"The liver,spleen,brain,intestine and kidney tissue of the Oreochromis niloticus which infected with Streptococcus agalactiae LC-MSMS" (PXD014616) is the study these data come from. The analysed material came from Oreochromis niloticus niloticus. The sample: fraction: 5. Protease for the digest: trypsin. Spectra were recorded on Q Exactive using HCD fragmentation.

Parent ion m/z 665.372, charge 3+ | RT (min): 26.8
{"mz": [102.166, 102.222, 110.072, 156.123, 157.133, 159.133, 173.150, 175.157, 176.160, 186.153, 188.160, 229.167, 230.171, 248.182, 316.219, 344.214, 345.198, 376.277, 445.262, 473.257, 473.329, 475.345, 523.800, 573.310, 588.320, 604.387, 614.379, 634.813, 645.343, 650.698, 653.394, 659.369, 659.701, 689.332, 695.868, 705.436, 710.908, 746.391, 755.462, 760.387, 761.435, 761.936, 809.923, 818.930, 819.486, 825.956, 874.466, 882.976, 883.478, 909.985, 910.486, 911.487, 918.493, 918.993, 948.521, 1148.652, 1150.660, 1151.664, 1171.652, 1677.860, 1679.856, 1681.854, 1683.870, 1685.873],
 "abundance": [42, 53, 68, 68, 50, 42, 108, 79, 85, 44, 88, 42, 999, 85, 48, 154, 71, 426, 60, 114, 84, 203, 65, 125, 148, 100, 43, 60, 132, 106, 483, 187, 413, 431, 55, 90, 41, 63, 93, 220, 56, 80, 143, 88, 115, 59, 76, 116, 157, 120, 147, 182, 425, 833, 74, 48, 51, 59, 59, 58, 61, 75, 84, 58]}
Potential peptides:
  [TMT6plex]-NETDK[TMT6plex]ENTEVK[TMT6plex]	99%
Intensity explained: 54% | Order not fixed by the main ion series: none
Annotated peaks: 376.277: y1+, 475.345: y2+, 604.387: y3+, 705.436: y4+, 819.486: y5+, 948.521: y6+, 653.394: y7++, 710.908: y8++, 761.435: y9++, 825.956: y10++, 344.214: b1+, 473.257: b2+, 689.332: b4+, 523.800: b5++, 588.320: b6++, 645.343: b7++, 695.868: b8++, 760.387: b9++, 809.923: b10++, 316.219: a1+, 445.262: a2+, 659.369: precursor-H2O+++, 659.701: precursor-NH3+++, 230.171: whole tag, 761.936: y9++ 13C